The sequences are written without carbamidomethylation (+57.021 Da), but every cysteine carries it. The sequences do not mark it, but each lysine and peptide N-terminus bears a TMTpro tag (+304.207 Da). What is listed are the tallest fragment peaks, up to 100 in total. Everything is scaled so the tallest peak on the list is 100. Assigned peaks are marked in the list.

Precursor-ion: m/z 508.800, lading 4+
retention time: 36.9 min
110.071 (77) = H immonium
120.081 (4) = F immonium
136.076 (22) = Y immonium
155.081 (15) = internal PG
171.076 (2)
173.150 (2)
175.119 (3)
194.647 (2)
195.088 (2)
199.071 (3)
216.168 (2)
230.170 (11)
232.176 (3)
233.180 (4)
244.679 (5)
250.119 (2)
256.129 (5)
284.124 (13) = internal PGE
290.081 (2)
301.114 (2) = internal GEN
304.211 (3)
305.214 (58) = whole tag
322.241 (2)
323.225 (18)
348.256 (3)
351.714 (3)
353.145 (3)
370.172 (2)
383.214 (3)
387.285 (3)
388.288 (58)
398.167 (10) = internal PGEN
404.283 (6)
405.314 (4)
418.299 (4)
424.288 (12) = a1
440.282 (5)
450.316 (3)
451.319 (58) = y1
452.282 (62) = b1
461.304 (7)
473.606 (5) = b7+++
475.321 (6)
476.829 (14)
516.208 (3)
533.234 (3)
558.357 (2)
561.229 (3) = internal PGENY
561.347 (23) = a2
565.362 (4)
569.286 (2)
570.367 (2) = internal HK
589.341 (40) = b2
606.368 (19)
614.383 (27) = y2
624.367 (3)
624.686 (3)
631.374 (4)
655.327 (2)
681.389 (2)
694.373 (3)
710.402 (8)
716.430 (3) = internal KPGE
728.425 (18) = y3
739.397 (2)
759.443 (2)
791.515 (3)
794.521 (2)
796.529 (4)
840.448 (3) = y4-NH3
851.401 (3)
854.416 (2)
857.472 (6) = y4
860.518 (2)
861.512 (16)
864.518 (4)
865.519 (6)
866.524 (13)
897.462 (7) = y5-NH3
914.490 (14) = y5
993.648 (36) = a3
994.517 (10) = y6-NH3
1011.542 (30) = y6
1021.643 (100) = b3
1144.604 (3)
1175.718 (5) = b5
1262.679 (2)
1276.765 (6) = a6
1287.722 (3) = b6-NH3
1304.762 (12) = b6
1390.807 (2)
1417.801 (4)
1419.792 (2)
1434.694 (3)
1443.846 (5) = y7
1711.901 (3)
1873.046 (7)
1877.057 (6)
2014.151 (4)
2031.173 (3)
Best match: FHKPGENYK 99%
Bonds covered: 8 of 8 | Observed mass: 2031.171 Da | Order not fixed by the main ion series: none

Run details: The analysed material came from Rattus norvegicus. Sample conditions: material: hippocampus; time: young adult (8 weeks old at start); tmt mix: ethanol gavage and water gavage rats; fraction: 17. Digestion: trypsin. What were the spectra measured on? Q Exactive HF.